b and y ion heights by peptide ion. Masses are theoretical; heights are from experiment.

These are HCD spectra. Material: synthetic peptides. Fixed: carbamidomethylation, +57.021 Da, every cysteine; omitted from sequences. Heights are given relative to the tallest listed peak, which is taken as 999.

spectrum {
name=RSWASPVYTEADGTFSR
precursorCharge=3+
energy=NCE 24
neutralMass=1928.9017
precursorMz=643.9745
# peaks
(175.119,20) y1
(262.151,77) y2
(343.174,156) b6²⁺
(392.709,110) b7²⁺
(409.219,109) y3
(441.701,19) y8²⁺
(474.240,186) b8²⁺
(492.225,95) y9²⁺
(501.257,72) b4
(510.267,76) y4
(524.764,274) b9²⁺
(567.289,459) y5
(573.757,118) y10²⁺
(588.289,356) b5
(589.285,200) b10²⁺
(624.804,81) b11²⁺
(671.817,57) y12²⁺
(682.315,648) y6
(682.318,648) b12²⁺
(753.353,911) y7
(784.410,999) b7
(882.395,411) y8
(947.473,436) b8
(983.443,316) y9
(1048.521,131) b9
(1146.506,173) y10
(1177.564,19) b10
}

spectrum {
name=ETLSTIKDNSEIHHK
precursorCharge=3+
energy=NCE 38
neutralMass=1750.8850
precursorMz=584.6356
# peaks
(147.113,999) y1
(231.098,236) b2
(284.172,999) y2
(421.231,455) y3
(432.720,44) y7²⁺
(534.315,223) y4
(554.281,387) y9²⁺
(610.823,61) y10²⁺
(661.347,140) y11²⁺
(663.357,61) y5
(704.863,259) y12²⁺
(750.389,71) y6
(761.405,63) y13²⁺
(864.432,222) y7
(979.459,546) y8
(1089.542,67) b10
(1107.554,360) y9
}

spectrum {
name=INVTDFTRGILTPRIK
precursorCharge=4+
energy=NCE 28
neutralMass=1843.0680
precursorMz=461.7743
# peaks
(147.113,12) y1
(228.134,269) b2
(257.179,41) y4²⁺
(260.197,3) y2
(307.703,27) y5²⁺
(327.203,28) b3
(364.245,28) y6²⁺
(385.584,6) y10³⁺
(416.298,5) y3
(428.250,4) b4
(434.607,37) y11³⁺
(449.298,4) y8²⁺
(472.949,82) y12³⁺
(502.762,11) b9²⁺
(506.631,176) y13³⁺
(513.351,222) y4
(527.348,15) y9²⁺
(539.654,123) y14³⁺
(559.304,6) b10²⁺
(566.661,80) b15³⁺
(577.669,42) y15³⁺
(577.872,86) y10²⁺
(614.398,88) y5
(651.406,231) y11²⁺
(690.346,14) b6
(708.920,490) y12²⁺
(727.482,77) y6
(759.444,999) y13²⁺
(791.393,20) b7
(808.978,24) y14²⁺
(897.588,8) y8
(1004.516,10) b9
(1117.600,4) b10
}

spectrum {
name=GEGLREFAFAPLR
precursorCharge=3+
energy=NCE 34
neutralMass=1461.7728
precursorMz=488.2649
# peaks
(175.119,379) y1
(187.071,290) b2
(193.132,438) y3²⁺
(228.650,58) y4²⁺
(244.093,37) b3
(257.143,1) b5²⁺
(288.203,96) y2
(302.184,22) y5²⁺
(321.664,3) b6²⁺
(357.177,9) b4
(385.256,999) y3
(395.198,13) b7²⁺
(430.717,16) b8²⁺
(456.293,460) y4
(504.251,8) b9²⁺
(513.278,25) b5
(553.809,45) y9²⁺
(603.361,363) y5
(610.351,40) y10²⁺
(638.862,719) y11²⁺
(642.321,37) b6
(674.398,102) y6
(703.383,7) y12²⁺
(789.389,65) b7
(821.467,28) y7
(860.426,180) b8
(950.509,19) y8
(1007.495,58) b9
(1078.532,9) b10
}

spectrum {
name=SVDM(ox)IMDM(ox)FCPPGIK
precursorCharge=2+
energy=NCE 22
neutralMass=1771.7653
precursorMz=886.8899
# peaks
(147.113,97) y1
(187.108,16) b2
(260.197,23) y2
(302.135,43) b3
(317.218,36) y3
(414.271,104) y4
(449.170,158) b4
(511.324,999) y5
(562.254,174) b5
(662.809,26) y11²⁺
(671.354,194) y6
(693.295,69) b6
(736.326,129) y12²⁺
(793.840,335) y13²⁺
(808.322,57) b7
(818.423,193) y7
(955.357,35) b8
(965.458,106) y8
(1080.485,337) y9
(1102.425,65) b9
(1211.526,444) y10
(1262.456,344) b10
(1324.610,150) y11
(1359.509,24) b11
(1471.645,16) y12
(1586.672,30) y13
(1626.667,52) b14
}

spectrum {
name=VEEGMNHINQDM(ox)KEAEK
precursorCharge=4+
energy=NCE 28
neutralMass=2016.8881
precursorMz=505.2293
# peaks
(147.113,161) y1
(229.118,497) b2
(276.155,16) y2
(347.193,66) y3
(358.161,12) b3
(376.186,283) y6²⁺
(399.166,13) b7²⁺
(433.700,27) y7²⁺
(453.550,12) y11³⁺
(476.235,92) y4
(491.565,37) y12³⁺
(497.729,27) y8²⁺
(535.245,35) y13³⁺
(554.252,304) y14³⁺
(554.751,92) y9²⁺
(597.266,585) y15³⁺
(604.330,44) y5
(611.293,112) y10²⁺
(634.272,999) b11²⁺
(640.281,273) y16³⁺
(679.822,87) y11²⁺
(736.844,110) y12²⁺
(751.365,44) y6
(802.364,55) y13²⁺
(830.875,207) y14²⁺
(866.392,48) y7
(895.396,37) y15²⁺
(1108.494,15) y9
}

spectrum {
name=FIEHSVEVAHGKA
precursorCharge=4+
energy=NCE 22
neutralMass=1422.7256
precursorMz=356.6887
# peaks
(206.619,97) y4²⁺
(242.137,60) y5²⁺
(261.160,32) b2
(264.134,52) b4²⁺
(275.171,89) y3
(291.672,52) y6²⁺
(299.831,37) y9³⁺
(345.517,247) y10³⁺
(388.532,509) y11³⁺
(405.727,74) y8²⁺
(412.230,140) y4
(426.226,999) y12³⁺
(449.243,233) y9²⁺
(483.267,76) y5
(517.773,251) y10²⁺
(711.378,62) y7
}

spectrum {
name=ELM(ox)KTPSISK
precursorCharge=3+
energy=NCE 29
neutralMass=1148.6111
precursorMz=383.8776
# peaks
(147.113,361) y1
(234.145,999) y2
(243.134,26) b2
(266.160,410) y5²⁺
(347.229,304) y3
(380.732,51) y7²⁺
(434.261,615) y4
(454.250,96) y8²⁺
(531.314,858) y5
(619.312,19) b5
(632.361,141) y6
(760.456,24) y7
}

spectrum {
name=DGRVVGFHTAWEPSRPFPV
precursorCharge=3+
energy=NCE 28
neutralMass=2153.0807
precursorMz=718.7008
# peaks
(118.086,235) y1
(215.139,448) y2
(400.227,102) y7²⁺
(434.725,459) b8²⁺
(485.249,755) b9²⁺
(520.767,525) b10²⁺
(613.807,251) b11²⁺
(678.328,686) b12²⁺
(731.383,331) b7
(799.446,999) y7
(848.421,102) b15²⁺
(863.939,282) y15²⁺
(868.442,171) b8
(913.473,191) y16²⁺
(928.489,355) y8
(1114.568,389) y9
(1185.605,257) y10
(1286.653,97) y11
}

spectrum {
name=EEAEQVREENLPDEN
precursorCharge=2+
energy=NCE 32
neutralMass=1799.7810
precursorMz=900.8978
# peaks
(133.061,77) y1
(259.092,83) b2
(262.103,117) y2
(330.130,36) b3
(377.130,72) y3
(459.172,18) b4
(474.183,999) y4
(486.225,5) b8²⁺
(550.746,10) b9²⁺
(587.267,77) y5
(607.768,28) b10²⁺
(664.310,15) b11²⁺
(686.299,15) b6
(701.310,4) y6
(842.400,49) b7
(971.443,37) b8
(1100.485,96) b9
(1115.496,68) y9
(1214.528,298) b10
(1327.612,536) b11
(1342.623,23) y11
(1471.666,14) y12
(1539.692,50) b13
(1542.703,15) y13
(1668.735,6) b14
}

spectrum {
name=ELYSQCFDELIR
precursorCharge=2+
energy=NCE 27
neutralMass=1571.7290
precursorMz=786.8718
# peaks
(175.119,288) y1
(243.134,608) b2
(288.203,168) y2
(396.716,8) y6²⁺
(401.287,161) y3
(406.197,138) b3
(476.731,32) y7²⁺
(493.229,56) b4
(530.330,215) y4
(540.761,140) y8²⁺
(584.277,105) y9²⁺
(621.288,35) b5
(645.357,280) y5
(665.808,305) y10²⁺
(722.350,22) y11²⁺
(781.319,19) b6
(792.425,483) y6
(928.387,7) b7
(952.456,999) y7
(1043.414,17) b8
(1080.514,424) y8
(1167.546,926) y9
(1172.456,14) b9
(1285.541,9) b10
(1330.610,338) y10
}

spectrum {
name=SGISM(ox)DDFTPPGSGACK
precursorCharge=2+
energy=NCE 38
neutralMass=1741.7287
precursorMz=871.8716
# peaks
(145.061,7) b2
(147.113,29) y1
(258.145,49) b3
(307.143,125) y2
(345.177,37) b4
(378.181,41) y3
(435.202,82) y4
(492.212,7) b5
(522.234,62) y5
(579.255,124) y6
(607.239,9) b6
(676.308,309) y7
(722.266,7) b7
(773.361,999) y8
(874.409,105) y9
(1021.477,24) y10
(1136.504,20) y11
(1251.531,16) y12
}

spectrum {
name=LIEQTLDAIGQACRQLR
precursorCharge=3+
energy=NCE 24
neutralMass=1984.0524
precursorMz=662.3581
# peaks
(175.119,15) y1
(227.175,300) b2
(356.218,71) b3
(466.248,14) y7²⁺
(484.277,30) b4
(494.759,52) y8²⁺
(551.301,50) y9²⁺
(585.324,29) b5
(586.819,82) y10²⁺
(644.333,214) y11²⁺
(698.408,13) b6
(700.875,205) y12²⁺
(732.393,11) y5
(751.399,289) y13²⁺
(803.430,16) y6
(815.428,299) y14²⁺
(879.949,999) y15²⁺
(936.491,65) y16²⁺
}